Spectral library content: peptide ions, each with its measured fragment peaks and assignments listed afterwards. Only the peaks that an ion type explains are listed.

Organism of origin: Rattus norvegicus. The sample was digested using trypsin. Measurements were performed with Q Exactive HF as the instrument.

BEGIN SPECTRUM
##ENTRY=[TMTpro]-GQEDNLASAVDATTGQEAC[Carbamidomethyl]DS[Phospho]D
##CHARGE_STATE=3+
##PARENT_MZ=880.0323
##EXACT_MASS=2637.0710
(848.406 100) b5
(961.490 76) b6
(1032.527 28) b7
(734.363 20) b4
(1101.546 18) b8-H2O
(318.093 17) y3-H3PO4
(490.294 15) b2
(478.123 13) y4-H3PO4
(619.336 11) b3
(203.066 10) y2-H3PO4
(1172.587 9) b9-H2O
(1190.597 7) b9
(549.160 7) y5-H3PO4
(1119.562 7) b8
(576.099 6) y4
(276.064 6) internal C[Carbamidomethyl]D
(230.077 6) internal DN
(943.476 5) b6-H2O
(159.076 4) internal AS
(831.380 4) b5-NH3
(305.214 4) intact tag
(1289.667 4) b10
(186.087 4) internal GQ
(362.236 4) b1
(933.496 3) a6
(315.130 3) internal GQE
(329.145 3) internal QEA
(647.136 3) y5
(245.076 3) internal ED
(287.135 3) internal TGQ
END SPECTRUM
Estimated probability: 99%

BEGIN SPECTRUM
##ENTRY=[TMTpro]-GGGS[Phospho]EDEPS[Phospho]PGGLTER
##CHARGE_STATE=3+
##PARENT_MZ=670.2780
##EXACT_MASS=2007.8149
(729.390 100) y7
(895.461 96) y9-H3PO4
(918.411 89) b7-H3PO4
(789.369 84) b6-H3PO4
(632.335 77) y6
(175.119 54) y1
(305.214 53) intact tag
(798.412 45) y8-H3PO4
(674.340 33) b5-H3PO4
(362.236 21) b1
(575.313 21) y5
(365.198 20) y7^2+
(405.209 19) y3
(545.301 18) b4-H3PO4
(887.346 17) b6
(497.222 16) y9^2+
END SPECTRUM
Estimated probability: 99%

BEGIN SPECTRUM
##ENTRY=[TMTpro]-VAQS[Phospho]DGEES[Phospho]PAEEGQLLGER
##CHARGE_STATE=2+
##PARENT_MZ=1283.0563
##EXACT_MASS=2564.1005
(1198.605 100) y11
(404.282 60) b1
(772.429 40) y7
(1582.732 37) y15-H3PO4
(787.425 35) b5-H3PO4
(901.471 27) y8
(376.287 25) a1
(475.319 24) b2
(305.214 21) intact tag
(175.119 21) y1
(1267.627 18) y12-H3PO4
(603.377 17) b3
(361.182 16) y3
(1030.513 16) y9
(672.399 15) b4-H3PO4
(1396.669 12) y13-H3PO4
(474.266 11) y4
(973.490 11) b7-H3PO4
(1102.535 10) b8-H3PO4
(1269.529 10) b9-H3PO4
(1180.594 10) y11-H2O
(587.350 8) y5
(885.404 8) b5
(1697.756 8) y16-H3PO4
(883.461 5) y8-H2O
(1012.502 5) y9-H2O
(715.409 4) y6
END SPECTRUM
Estimated probability: 99%

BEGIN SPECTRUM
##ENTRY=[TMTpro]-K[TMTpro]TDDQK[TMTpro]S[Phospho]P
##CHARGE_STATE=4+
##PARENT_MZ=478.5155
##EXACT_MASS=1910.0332
(1068.618 100) b4
(116.070 73) y1
(305.214 64) intact tag
(185.092 52) y2-H3PO4
(953.591 41) b3
(369.261 39) b1^2+
(1697.996 27) b7-H3PO4
(617.394 22) y3-H3PO4
(419.785 20) b2^2+
(265.058 14) y2-H2O
(598.841 11) b5^2+
END SPECTRUM
Estimated probability: 99%

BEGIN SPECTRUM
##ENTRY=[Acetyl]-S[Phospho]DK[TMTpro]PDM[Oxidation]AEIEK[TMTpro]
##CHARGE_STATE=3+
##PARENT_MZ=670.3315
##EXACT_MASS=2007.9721
(659.367 100) b3-H3PO4
(451.319 48) y1
(580.361 46) y2
(871.446 33) b5-H3PO4
(693.445 33) y3
(360.122 29) internal PDM[Oxidation]
(305.214 19) intact tag
(213.087 16) internal PD
(1018.482 15) b6-H3PO4
(822.488 15) y4
(893.527 13) y5
(560.200 11) internal PDM[Oxidation]AE
(431.158 8) internal PDM[Oxidation]A
(330.188 8) b3-H3PO4^2+
(562.350 6) y2-H2O
(185.092 6) internal PD-CO
(804.477 5) y4-H2O
(1089.520 5) b7-H3PO4
(219.080 4) internal M[Oxidation]A
(227.066 4) b2-H3PO4
(191.085 3) internal M[Oxidation]A-CO
(609.785 3) b8-H3PO4^2+
END SPECTRUM
Estimated probability: 99%